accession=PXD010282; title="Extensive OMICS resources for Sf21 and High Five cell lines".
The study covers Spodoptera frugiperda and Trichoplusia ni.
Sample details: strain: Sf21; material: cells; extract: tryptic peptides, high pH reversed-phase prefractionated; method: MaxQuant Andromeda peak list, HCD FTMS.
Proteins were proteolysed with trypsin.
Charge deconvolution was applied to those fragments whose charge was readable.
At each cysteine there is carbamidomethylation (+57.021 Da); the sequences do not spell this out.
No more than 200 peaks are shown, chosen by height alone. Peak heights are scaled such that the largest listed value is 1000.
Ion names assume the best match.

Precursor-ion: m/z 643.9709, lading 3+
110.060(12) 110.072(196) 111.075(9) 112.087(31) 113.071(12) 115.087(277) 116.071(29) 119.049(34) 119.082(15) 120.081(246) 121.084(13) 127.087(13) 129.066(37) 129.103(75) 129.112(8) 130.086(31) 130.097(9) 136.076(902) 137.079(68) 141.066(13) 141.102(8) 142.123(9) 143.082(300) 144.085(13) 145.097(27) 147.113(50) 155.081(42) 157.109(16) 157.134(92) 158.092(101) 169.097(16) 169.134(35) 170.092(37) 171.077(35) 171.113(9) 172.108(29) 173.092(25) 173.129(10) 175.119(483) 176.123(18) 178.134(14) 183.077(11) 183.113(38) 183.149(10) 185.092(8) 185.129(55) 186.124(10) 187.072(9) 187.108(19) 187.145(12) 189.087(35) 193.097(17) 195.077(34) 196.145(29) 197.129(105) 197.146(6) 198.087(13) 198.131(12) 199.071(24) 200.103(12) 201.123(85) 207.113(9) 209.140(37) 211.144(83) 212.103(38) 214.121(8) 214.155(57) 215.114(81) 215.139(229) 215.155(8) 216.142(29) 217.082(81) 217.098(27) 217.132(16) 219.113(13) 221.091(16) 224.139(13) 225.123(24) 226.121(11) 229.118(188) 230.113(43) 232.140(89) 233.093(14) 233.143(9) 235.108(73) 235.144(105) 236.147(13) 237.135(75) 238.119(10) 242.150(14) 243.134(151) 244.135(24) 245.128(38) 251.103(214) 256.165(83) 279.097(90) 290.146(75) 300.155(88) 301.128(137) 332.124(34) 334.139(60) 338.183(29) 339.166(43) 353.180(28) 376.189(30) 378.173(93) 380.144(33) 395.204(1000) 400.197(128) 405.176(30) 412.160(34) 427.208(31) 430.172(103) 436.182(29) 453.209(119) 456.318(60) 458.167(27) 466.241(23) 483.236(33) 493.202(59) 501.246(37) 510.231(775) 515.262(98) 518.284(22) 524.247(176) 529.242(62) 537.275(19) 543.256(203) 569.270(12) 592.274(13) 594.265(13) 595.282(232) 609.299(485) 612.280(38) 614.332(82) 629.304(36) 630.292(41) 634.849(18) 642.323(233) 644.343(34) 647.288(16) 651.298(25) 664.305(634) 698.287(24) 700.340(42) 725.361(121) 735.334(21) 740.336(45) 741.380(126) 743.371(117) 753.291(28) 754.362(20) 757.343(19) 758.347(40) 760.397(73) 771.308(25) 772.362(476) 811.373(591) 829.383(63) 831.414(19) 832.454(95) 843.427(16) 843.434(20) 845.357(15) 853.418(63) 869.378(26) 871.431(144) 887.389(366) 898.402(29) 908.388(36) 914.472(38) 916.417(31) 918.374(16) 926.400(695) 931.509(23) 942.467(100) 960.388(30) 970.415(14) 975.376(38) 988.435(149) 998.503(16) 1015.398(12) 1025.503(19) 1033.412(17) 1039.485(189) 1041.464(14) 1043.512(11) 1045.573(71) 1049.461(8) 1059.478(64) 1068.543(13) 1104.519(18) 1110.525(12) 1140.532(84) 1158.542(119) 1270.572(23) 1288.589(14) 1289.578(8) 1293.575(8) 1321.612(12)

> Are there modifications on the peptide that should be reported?
No, there is none to report.

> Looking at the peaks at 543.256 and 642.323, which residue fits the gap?
Between the peaks lies a gap of 99.067, matching valine (V), for which the residue mass is 99.068.

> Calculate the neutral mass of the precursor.
1928.891 Da = 3 × (m/z − 1.00728).

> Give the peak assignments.
y1 at 175.119 | y2 at 232.140 | y3 at 395.204 | y4 at 510.231 | y5 at 609.299 | y6 at 772.362 | y7 at 887.389 | y8 at 988.435 | y9 at 1059.478 | y10(2+) at 594.265 | y11 at 1288.589 | b2 at 243.134 | b4 at 543.256 | b5 at 642.323 | b6 at 743.371 | b7 at 871.431 | b8 at 942.467 | b9 at 1043.512 | b10 at 1158.542 | b11 at 1321.612 | y1-H2O at 157.109 | y1-NH3 at 158.092 | y2-NH3 at 215.114 | y3-NH3 at 378.173 | y4-NH3 at 493.202 | y5-NH3 at 592.274 | y7-H2O at 869.378 | y9-H2O at 1041.464 | y11-H2O at 1270.572 | b2-H2O at 225.123 | b6-H2O at 725.361 | b7-H2O at 853.418 | b9-H2O at 1025.503 | b10-H2O at 1140.532 | a2 at 215.139 | a4 at 515.262 | a5 at 614.332 | a7 at 843.434 | a8 at 914.472 | AT-CO internal at 145.097 | AT-H2O internal at 155.081 | QA-CO internal at 172.108 | AT internal at 173.092 | VT-CO internal at 173.129 | VT-H2O internal at 183.113 | TD-CO internal at 189.087 | YG-CO internal at 193.097 | TD-H2O internal at 199.071 | QA internal at 200.103 | VT internal at 201.123 | HV-CO internal at 209.140 | TQ-H2O internal at 212.103 | TD internal at 217.082 | YG internal at 221.091 | TQ internal at 230.113 | HV internal at 237.135 | DY-CO internal at 251.103 | DY internal at 279.097 | YH internal at 301.128 | HVT internal at 338.183 | TDY internal at 380.144 | YHV internal at 400.197 | EYH-H2O internal at 412.160 | EYH internal at 430.172 | HVTQ internal at 466.241 | YHVT internal at 501.246 | EYHV internal at 529.242 | imm H at 110.072 | imm R-NH3 at 112.087 | imm R at 129.112 | imm Y at 136.076 | imm H M+1 at 111.075 | imm Y M+1 at 137.079 | y1 M+1 at 176.123 | a2 M+1 at 216.142 | y2 M+1 at 233.143 | b2 M+1 at 244.135

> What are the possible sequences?
1) IEYHVTQATDYVDYGR	0.99

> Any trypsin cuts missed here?
No site was missed.

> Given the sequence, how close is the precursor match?
theoretical_mz=643.9708; error=+0.2 ppm.